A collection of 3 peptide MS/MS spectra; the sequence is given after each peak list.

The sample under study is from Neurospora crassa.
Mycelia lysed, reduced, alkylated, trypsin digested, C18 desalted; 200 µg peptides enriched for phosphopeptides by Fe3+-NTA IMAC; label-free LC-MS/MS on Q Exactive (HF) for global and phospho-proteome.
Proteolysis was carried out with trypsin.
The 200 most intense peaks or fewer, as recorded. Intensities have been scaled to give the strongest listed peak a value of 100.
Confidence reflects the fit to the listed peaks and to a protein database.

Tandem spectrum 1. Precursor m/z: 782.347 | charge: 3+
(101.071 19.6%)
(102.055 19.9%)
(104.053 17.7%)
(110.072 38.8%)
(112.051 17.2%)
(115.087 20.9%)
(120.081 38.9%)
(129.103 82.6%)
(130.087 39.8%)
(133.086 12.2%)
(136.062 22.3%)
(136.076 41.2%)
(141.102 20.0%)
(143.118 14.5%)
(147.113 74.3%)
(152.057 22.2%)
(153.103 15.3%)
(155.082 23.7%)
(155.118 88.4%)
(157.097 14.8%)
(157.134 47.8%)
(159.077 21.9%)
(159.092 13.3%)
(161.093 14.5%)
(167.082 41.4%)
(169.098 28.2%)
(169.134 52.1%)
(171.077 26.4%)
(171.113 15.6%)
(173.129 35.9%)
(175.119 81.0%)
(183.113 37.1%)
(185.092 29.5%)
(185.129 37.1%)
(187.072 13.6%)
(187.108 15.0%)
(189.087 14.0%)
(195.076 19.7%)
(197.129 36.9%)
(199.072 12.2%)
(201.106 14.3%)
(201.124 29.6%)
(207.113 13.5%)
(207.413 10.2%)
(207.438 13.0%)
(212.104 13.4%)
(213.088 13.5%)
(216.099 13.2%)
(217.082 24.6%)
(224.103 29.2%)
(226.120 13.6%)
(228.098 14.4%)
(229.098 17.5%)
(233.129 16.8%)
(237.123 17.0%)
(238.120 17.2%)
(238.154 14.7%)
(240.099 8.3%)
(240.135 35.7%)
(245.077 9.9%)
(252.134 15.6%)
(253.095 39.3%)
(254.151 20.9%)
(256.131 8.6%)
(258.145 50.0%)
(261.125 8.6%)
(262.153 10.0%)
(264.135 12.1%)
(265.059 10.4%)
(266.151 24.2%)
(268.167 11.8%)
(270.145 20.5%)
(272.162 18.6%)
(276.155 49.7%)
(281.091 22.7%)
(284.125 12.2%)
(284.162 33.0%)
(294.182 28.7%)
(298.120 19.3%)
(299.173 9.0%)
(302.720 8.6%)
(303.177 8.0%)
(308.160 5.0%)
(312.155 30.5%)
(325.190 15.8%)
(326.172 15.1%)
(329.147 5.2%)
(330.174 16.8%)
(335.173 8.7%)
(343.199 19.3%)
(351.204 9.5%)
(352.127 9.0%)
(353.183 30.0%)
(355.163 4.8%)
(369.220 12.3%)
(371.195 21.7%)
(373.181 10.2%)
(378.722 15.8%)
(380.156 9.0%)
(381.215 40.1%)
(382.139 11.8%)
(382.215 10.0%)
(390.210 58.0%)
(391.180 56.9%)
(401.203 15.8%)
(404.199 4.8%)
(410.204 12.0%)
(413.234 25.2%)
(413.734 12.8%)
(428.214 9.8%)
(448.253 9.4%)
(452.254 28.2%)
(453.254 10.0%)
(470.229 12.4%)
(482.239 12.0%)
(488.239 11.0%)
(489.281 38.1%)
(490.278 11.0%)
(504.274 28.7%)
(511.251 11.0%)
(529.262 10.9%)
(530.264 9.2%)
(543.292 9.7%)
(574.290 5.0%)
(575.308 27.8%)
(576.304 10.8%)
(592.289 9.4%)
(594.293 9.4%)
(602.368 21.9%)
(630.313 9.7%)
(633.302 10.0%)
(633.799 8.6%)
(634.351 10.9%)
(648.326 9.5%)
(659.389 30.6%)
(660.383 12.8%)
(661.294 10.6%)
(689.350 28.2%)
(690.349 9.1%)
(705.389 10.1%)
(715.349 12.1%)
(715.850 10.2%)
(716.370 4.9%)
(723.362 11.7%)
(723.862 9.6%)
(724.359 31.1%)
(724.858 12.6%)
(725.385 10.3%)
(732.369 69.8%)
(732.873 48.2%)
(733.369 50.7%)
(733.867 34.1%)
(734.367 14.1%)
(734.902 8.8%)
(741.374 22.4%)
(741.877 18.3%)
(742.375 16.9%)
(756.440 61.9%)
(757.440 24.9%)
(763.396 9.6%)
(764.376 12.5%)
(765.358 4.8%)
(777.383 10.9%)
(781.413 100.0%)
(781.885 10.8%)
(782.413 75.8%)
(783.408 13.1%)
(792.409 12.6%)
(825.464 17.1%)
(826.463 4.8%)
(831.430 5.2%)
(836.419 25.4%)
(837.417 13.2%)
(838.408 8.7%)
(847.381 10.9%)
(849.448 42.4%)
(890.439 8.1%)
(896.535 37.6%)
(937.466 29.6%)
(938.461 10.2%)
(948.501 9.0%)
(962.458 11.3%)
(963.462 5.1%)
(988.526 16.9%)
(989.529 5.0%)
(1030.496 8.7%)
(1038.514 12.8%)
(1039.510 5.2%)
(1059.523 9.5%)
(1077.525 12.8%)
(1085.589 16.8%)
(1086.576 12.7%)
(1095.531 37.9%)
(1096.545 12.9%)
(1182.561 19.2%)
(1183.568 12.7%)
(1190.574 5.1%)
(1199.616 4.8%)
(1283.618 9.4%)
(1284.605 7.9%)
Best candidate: AISPMPS[+79.9663]PANGGPYS[+79.9663]PGLVSQR via the M+2 peak
Estimated probability: 90%
Competing matches: AIS[+79.9663]PMPSPANGGPYS[+79.9663]PGLVSQR via the M+2 peak, 5%
Localization is not certain.
Modified residues: phosphorylation on S7 and phosphorylation on S15; Share of listed intensity explained: 19%; Taxon: Neurospora crassa
Explained peaks (best match):
y(1): 175.119
y(2): 303.177
y(3): 390.210
y(4): 489.281
y(5): 602.368
y(6): 659.389
y(7): 756.440
y(7)++: 378.722
y(10)++: 592.289
b(2): 185.129
b(3): 272.162
b(4): 369.220
y(3)-NH3: 373.181
y(8)-H3PO4: 825.464
y(8)-H3PO4++: 413.234
y(9)-H3PO4: 988.526
y(10)-H3PO4: 1085.589
y(10)-H3PO4++: 543.292
y(12)-H3PO4: 1199.616
y(15)-H3PO4++: 741.374
b(3)-H2O: 254.151
b(4)-H2O: 351.204
b(5)-H2O: 482.239
b(8)-H3PO4: 763.396
a(2): 157.134
int. GGP: 212.104
int. PGL: 268.167
imm Q: 101.071
imm M: 104.053
imm Y: 136.076
y(8)-H3PO4++ M+1: 413.734
y(15)-H3PO4++ M+1: 741.877
y(15)-H3PO4++ M+2: 742.375
y(7) M+1: 757.440
y(8)-H3PO4 M+1: 826.463
y(9)-H3PO4 M+1: 989.529

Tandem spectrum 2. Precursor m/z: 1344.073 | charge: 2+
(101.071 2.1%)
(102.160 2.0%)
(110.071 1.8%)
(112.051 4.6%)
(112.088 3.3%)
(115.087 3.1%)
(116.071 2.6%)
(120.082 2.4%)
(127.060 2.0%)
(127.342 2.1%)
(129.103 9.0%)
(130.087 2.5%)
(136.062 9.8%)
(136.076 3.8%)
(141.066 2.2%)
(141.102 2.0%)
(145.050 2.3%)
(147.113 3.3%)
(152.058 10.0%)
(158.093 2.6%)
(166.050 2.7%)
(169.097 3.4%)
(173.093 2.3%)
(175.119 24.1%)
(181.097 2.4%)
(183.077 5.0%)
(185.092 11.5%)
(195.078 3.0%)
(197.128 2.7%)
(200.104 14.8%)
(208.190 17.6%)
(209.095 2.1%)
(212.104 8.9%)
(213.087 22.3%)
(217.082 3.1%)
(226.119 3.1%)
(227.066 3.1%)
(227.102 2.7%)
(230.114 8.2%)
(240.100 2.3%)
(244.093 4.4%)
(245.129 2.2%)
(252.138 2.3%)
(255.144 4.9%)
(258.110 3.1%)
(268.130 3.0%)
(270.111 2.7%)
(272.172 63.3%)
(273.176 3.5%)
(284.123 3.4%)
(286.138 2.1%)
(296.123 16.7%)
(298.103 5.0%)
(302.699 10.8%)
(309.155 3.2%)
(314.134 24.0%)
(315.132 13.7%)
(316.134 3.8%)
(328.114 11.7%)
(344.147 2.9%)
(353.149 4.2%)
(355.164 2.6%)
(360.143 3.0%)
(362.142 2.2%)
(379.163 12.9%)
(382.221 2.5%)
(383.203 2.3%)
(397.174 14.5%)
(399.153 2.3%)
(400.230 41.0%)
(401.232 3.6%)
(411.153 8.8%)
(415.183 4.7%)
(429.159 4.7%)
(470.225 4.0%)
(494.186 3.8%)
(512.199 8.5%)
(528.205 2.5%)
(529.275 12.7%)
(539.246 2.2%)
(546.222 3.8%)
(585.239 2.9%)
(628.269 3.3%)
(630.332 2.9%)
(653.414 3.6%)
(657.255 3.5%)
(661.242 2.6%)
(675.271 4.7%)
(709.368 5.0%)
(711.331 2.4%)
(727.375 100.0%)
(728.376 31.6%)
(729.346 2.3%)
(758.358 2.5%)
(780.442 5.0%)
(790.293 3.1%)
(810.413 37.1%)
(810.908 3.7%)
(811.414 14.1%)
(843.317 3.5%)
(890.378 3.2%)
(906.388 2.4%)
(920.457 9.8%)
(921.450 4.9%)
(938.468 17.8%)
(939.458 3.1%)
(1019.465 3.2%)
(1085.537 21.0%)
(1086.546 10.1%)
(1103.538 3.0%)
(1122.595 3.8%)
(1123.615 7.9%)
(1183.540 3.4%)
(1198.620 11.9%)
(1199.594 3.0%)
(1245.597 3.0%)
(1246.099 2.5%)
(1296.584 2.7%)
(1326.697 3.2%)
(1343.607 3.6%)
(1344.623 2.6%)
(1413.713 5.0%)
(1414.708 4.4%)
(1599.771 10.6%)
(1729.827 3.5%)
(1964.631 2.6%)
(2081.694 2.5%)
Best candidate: AQDPDTTMEGESQLFQT[+79.9663]PTEQPR via the M+1 peak
Estimated probability: 99%
Modified residues: phosphorylation on T17; Share of listed intensity explained: 67%; Taxon: Neurospora crassa
Explained peaks:
y(1): 175.119
y(2): 272.172
y(3): 400.230
y(4): 529.275
y(5): 630.332
y(6): 727.375
y(9): 1183.540
y(10): 1296.584
b(2): 200.104
b(3): 315.132
b(6): 628.269
y(1)-NH3: 158.093
y(2)-NH3: 255.144
y(3)-H2O: 382.221
y(3)-NH3: 383.203
y(6)-H2O: 709.368
y(7)-H3PO4: 810.413
y(7)-H2O: 890.378
y(8)-H3PO4: 938.468
y(9)-H3PO4: 1085.537
y(10)-H3PO4: 1198.620
y(11)-H3PO4: 1326.697
y(12)-H3PO4: 1413.713
y(14)-H3PO4: 1599.771
b(2)-NH3: 183.077
b(3)-NH3: 298.103
b(8)-NH3: 843.317
int. DP-CO: 185.092
int. DP: 213.087
int. DT: 217.082
int. QP: 226.119
int. EQ-CO: 230.114
int. EQ-H2O: 240.100
int. QD: 244.093
int. EQ: 258.110
int. PDT-H2O: 296.123
int. PDT: 314.134
int. DPD: 328.114
int. EQP: 355.164
int. TME: 362.142
int. PDTT: 415.183
int. PDTTM: 546.222
int. PDTTME: 675.271
imm Q: 101.071
imm R-NH3: 112.088
imm F: 120.082
y(2) M+1: 273.176
b(3) M+1: 316.134
y(3) M+1: 401.232
y(6) M+1: 728.376
y(7)-H3PO4 M+1: 811.414
y(9)-H3PO4 M+1: 1086.546
y(12)-H3PO4 M+1: 1414.708

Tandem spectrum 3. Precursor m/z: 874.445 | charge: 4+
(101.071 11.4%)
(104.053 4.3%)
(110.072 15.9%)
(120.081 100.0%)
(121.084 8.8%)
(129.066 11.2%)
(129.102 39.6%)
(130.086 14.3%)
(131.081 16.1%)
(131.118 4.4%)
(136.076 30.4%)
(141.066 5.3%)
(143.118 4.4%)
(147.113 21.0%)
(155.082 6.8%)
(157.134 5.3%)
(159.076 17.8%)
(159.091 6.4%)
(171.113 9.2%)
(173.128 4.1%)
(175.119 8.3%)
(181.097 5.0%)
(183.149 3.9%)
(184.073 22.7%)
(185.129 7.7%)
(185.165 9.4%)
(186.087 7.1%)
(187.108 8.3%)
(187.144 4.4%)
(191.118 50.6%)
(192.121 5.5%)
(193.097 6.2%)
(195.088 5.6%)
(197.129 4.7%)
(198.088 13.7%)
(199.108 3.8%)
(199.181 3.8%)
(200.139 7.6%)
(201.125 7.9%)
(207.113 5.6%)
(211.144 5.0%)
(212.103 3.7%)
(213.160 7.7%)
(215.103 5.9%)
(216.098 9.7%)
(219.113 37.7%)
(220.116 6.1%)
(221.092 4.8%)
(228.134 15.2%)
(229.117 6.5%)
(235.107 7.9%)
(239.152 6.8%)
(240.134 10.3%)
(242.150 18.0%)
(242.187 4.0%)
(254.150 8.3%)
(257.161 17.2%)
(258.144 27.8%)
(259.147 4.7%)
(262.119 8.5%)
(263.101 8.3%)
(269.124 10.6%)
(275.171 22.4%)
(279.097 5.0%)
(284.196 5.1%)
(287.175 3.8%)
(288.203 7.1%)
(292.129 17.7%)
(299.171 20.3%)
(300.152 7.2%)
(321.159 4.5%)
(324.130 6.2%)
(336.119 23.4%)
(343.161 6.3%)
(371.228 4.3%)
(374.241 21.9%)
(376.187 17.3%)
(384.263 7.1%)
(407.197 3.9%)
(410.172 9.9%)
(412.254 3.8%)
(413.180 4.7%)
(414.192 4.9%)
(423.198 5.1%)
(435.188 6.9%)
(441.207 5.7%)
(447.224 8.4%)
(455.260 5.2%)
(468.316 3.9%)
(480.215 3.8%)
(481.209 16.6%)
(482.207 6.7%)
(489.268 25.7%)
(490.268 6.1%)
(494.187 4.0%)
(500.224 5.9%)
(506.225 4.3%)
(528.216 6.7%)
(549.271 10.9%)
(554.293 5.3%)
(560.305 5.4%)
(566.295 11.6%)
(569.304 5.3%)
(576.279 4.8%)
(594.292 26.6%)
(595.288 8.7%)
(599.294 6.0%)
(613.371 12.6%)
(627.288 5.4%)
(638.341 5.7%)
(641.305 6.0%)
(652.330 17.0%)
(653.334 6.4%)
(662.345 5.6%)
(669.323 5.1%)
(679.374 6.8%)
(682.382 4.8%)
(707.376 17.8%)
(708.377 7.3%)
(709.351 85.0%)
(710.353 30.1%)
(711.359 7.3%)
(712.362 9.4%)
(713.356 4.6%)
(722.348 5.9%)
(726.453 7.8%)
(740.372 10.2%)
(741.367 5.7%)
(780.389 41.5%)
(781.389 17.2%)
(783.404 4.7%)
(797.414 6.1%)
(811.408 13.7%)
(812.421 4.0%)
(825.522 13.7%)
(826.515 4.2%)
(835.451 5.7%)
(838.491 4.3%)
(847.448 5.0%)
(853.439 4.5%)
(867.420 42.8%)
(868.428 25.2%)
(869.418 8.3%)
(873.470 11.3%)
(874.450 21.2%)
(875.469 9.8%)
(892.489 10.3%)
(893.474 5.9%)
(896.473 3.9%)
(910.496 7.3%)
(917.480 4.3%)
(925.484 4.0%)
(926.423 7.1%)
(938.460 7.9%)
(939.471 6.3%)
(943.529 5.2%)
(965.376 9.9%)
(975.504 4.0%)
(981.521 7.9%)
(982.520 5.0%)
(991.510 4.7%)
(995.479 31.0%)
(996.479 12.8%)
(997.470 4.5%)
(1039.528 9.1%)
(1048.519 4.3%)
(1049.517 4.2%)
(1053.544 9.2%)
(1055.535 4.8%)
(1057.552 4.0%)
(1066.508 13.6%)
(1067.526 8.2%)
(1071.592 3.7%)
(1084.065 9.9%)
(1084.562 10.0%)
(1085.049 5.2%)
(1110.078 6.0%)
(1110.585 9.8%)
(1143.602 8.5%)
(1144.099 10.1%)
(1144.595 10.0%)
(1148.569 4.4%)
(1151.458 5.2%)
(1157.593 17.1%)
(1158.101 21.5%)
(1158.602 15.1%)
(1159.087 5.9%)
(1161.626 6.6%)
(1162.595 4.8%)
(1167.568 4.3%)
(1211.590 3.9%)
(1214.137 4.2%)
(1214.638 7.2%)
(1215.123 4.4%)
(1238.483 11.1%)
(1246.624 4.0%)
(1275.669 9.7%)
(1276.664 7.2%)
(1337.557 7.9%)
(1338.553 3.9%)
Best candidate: AFFDLLKGPTANIDAIVGHEGFLAGASAGYDVQK via the M+2 peak
Estimated probability: 95%
Modified residues: none; Share of listed intensity explained: 67%; Taxon: Neurospora crassa
Explained peaks:
y(1): 147.113
y(2): 275.171
y(3): 374.241
y(4): 489.268
y(5): 652.330
y(6): 709.351
y(7): 780.389
y(8): 867.420
y(9): 938.460
y(10): 995.479
y(11): 1066.508
b(2): 219.113
b(4): 481.209
b(5): 594.292
b(6): 707.376
b(8): 892.489
b(11): 1161.626
b(12): 1275.669
b(12)++: 638.341
b(21)++: 1084.065
b(22)++: 1157.593
b(23)++: 1214.137
y(1)-H2O: 129.102
y(1)-NH3: 130.086
y(2)-H2O: 257.161
y(2)-NH3: 258.144
b(5)-H2O: 576.279
b(16)-H2O++: 835.451
a(2): 191.118
a(5): 566.295
int. AG: 129.066
int. AS-CO: 131.081
int. AS-H2O: 141.066
int. GP: 155.082
int. AI-CO: 157.134
int. AS: 159.076
int. PT-CO: 171.113
int. PT-H2O: 181.097
int. AI: 185.129
int. IV-CO: 185.165
int. AN: 186.087
int. DV-CO: 187.108
int. GY-CO: 193.097
int. GH: 195.088
int. GAS-H2O: 198.088
int. PT: 199.108
int. NI-CO: 200.139
int. DL-CO: 201.125
int. IV: 213.160
int. DV: 215.103
int. GAS: 216.098
int. GY: 221.092
int. NI: 228.134
int. DL: 229.117
int. FD-CO: 235.107
int. LAG: 242.150
int. LK: 242.187
int. FD: 263.101
int. YD: 279.097
int. AIV: 284.196
int. AGY: 292.129
int. ANI: 299.171
int. GHE: 324.130
int. GYD: 336.119
int. NID: 343.161
int. FDL: 376.187
int. FFD: 410.172
int. VGHE: 423.198
int. GYDV: 435.188
int. EGFL: 447.224
int. YDVQ: 506.225
imm Q: 101.071
imm H: 110.072
imm F: 120.081
imm Y: 136.076
imm F M+1: 121.084
a(2) M+1: 192.121
b(2) M+1: 220.116
y(2)-NH3 M+1: 259.147
y(4) M+1: 490.268
y(5) M+1: 653.334
b(6) M+1: 708.377
y(6) M+1: 710.353
y(6) M+2: 711.359
y(7) M+1: 781.389
y(8) M+1: 868.428
y(9) M+1: 939.471
y(10) M+1: 996.479
b(21)++ M+1: 1084.562
b(22)++ M+1: 1158.101
b(22)++ M+2: 1158.602
b(23)++ M+1: 1214.638
b(12) M+1: 1276.664